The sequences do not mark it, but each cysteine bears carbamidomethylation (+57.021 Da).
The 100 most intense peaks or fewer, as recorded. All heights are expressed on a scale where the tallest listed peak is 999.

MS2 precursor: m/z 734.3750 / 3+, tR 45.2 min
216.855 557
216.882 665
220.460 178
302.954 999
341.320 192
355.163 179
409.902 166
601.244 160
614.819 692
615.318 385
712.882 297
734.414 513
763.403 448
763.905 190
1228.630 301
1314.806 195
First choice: ADTTSTVTPVPGQEKGSALEGR
Certainty: toss-up
Ions assigned: 614.819 (y12(2+)), 615.318 (y12(2+) M+1), 712.882 (y14(2+)), 763.403 (y15(2+)), 763.905 (y15(2+) M+1), 1228.630 (y12)

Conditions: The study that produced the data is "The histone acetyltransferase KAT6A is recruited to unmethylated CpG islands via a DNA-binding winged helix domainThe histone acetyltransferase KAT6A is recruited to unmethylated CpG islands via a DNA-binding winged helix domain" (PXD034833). The sample was sourced from Homo sapiens. Sample conditions: strain: HEK293; material: cells; extract: FLAG immunoprecipitation. The protease used was trypsin. How were the spectra acquired? On Q Exactive HF, using HCD.